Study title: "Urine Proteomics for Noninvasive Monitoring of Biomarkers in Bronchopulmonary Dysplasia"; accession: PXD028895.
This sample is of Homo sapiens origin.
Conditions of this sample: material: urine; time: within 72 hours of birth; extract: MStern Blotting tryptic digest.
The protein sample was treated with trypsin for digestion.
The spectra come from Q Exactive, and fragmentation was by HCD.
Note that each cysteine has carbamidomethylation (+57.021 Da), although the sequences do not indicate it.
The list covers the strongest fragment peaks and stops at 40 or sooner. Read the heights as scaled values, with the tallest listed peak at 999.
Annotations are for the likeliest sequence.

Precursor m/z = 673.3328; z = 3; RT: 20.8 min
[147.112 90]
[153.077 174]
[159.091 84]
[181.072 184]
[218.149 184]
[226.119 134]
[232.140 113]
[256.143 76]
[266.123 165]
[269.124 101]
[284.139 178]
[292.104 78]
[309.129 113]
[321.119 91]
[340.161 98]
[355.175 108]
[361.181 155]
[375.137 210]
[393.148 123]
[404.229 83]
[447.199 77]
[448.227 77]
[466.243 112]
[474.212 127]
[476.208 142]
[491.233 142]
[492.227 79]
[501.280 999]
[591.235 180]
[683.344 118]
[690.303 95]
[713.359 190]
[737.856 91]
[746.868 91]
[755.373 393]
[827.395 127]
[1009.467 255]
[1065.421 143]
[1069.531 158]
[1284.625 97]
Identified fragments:
y1: 147.112
y2: 218.149
y3: 404.229
y4: 501.280
y6: 713.359
y7: 827.395
y10: 1069.531
y12: 1284.625
y14++: 755.373
b1: 181.072
b2: 309.129
y14-NH3++: 746.868
b2-NH3: 292.104
b3-NH3: 393.148
b4-H2O: 491.233
a1: 153.077
internal-PQ: 226.119
internal-PW-CO: 256.143
internal-PW: 284.139
internal-PQN: 340.161
internal-PWA: 355.175
Imm-W: 159.091
Putative IDs:
- (carb)-HQTVPQNTGGKNPDPWAK | good, 90%
Error: -0.0 ppm | Explained intensity: 63% | Protein: Serotransferrin (TF, P02787) | Location: 554-571